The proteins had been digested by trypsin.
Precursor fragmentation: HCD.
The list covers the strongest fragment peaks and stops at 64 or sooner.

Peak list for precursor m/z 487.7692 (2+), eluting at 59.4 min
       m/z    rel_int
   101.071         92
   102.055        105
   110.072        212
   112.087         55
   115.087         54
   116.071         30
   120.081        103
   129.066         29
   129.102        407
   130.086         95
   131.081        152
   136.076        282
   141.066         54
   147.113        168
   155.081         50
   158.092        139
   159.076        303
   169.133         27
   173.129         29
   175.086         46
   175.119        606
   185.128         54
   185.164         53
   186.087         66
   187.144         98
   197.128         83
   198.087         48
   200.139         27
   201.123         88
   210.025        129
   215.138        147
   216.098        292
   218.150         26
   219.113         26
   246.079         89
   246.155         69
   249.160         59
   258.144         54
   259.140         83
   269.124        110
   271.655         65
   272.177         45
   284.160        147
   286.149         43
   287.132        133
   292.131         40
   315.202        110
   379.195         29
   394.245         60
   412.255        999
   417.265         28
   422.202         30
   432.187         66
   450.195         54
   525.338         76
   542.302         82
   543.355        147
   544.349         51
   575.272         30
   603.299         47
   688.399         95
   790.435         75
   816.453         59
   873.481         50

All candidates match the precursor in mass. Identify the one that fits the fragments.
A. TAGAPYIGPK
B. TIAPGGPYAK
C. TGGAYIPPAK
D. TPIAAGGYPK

TGGAYIPPAK, option C.

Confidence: 0.99
Ion assignments: 412.255 y_4 | 129.102 y_1-H2O | 159.076 b_2 | 216.098 b_3 | 136.076 immonium Y | 147.113 y_1 | 131.081 a_2 | 287.132 b_4 | 269.124 b_4-H2O | 315.202 y_3 | 130.086 y_1-NH3 | 688.399 y_6 | 101.071 internal-GA-CO | 201.123 y_2-NH3 | 259.140 a_4 | 525.338 y_5 | 186.087 internal-GGA | 432.187 b_5-H2O | 394.245 y_4-H2O | 816.453 y_8 | 450.195 b_5 | 141.066 b_2-H2O | 873.481 y_9 | 198.087 b_3-H2O | 292.131 internal-GAY | 422.202 a_5 | 129.066 internal-GA | 200.139 y_2-H2O | 218.150 y_2